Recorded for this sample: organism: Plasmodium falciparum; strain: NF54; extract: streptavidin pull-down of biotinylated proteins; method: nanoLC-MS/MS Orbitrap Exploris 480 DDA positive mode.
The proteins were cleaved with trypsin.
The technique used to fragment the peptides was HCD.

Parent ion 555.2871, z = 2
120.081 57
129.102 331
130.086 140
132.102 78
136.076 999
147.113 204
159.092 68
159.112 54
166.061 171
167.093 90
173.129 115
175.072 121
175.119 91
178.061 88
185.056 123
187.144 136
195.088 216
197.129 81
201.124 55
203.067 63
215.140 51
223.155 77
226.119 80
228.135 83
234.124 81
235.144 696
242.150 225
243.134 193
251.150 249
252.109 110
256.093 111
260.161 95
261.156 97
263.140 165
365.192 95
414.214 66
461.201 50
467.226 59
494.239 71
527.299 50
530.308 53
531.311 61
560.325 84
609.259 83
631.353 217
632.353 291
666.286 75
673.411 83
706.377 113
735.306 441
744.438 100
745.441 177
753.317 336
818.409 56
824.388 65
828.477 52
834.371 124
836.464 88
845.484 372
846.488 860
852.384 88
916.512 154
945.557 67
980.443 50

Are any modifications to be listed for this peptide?
Nope.

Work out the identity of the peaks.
{"147.113": "y1", "560.325": "y4", "673.411": "y5", "836.464": "y6", "203.067": "b2", "129.102": "y1-H2O", "130.086": "y1-NH3", "185.056": "b2-H2O", "256.093": "b3-H2O", "175.072": "a2", "414.214": "int(YIH)", "527.299": "int(YIHL)", "136.076": "imm Y"}

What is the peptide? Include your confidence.
#1 DSAYIHLYK [99%]
Probable second peptide in the scan: YVTLTQNIR (2+), giving y1 175.119, b2 263.140, y4 530.308, y5 631.353, b6 706.377, y6 744.438, y7 845.484